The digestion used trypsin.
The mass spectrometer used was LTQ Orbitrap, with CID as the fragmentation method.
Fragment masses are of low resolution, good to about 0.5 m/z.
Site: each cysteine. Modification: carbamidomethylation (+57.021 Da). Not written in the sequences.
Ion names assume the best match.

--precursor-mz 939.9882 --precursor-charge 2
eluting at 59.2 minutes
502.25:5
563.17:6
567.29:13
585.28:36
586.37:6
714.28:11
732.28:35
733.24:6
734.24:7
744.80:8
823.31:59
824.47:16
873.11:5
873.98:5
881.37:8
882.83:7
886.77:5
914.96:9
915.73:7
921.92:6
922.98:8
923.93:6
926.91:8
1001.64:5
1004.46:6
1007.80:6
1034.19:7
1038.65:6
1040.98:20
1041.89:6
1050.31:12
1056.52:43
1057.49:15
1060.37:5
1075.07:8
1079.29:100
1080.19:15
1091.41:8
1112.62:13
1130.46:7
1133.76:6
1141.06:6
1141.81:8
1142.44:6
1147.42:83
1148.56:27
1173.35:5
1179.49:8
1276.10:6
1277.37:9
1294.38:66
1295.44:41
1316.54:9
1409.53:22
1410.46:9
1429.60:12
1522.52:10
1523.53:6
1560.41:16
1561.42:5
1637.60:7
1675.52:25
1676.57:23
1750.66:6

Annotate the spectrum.
y5 (563.17), y7 +PY (823.31), y9 +NL (1050.31), y10 +P (1147.42), y11 +F (1294.38), y12 +D (1409.53), y13 +L (1522.52), y14 +D (1637.60), y15 +L (1750.66), b5 (585.28), b6 +F (732.28), b9 +PNL (1056.52), b11 +PY (1316.54), b12 +L (1429.60), b14 +MD (1675.52), y10-NH3 (1130.46), y11-NH3 (1277.37), b5-H2O (567.29), b6-H2O (714.28), b5 13C (586.37), b6 13C (733.24), y7 13C (824.47), b9 13C (1057.49), y10 13C (1148.56), y11 13C (1295.44), y12 13C (1410.46), y13 13C (1523.53), b14 13C (1676.57)

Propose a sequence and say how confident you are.
KLDLDFPNLPYLMDGK (confident)

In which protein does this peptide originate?
Glutathione S-transferase Mu 5 (Gstm5, P48774), residues 55 to 70.

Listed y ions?
y5, y7, y9, y10, y11, y12, y13, y14 and y15.

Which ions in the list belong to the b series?
b5, b6, b9, b11, b12 and b14.

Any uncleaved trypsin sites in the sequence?
1, on the C-terminal side of K1.